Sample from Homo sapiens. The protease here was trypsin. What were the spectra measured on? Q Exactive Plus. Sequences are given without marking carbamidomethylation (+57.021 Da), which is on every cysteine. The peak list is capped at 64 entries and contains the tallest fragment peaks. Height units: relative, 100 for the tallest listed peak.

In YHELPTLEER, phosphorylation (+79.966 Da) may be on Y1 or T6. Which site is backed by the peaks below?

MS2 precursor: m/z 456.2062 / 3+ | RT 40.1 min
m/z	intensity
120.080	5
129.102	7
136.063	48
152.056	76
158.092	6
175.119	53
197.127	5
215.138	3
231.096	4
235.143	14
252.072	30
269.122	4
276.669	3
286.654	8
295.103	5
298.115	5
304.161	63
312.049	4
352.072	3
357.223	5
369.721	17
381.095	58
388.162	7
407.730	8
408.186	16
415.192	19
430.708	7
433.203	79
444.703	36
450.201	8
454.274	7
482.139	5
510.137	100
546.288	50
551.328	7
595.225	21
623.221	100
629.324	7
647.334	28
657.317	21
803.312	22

The site is Y1, and the peptide is written Y[+79.9663]HELPTLEER. Y1, not T6, is consistent with b(2) at 381.095, b(3) at 510.137 and b(4) at 623.221.

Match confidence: 0.99
Matched peaks: 175.119 y(1), 304.161 y(2), 433.203 y(3), 546.288 y(4), 647.334 y(5), 381.095 b(2), 510.137 b(3), 623.221 b(4), 158.092 y(1)-NH3, 415.192 y(3)-H2O, 629.324 y(5)-H2O, 803.312 b(6)-H2O, 482.139 a(3), 595.225 a(4), 450.201 precursor-H2O³⁺, 197.127 int. TL-H2O, 215.138 int. TL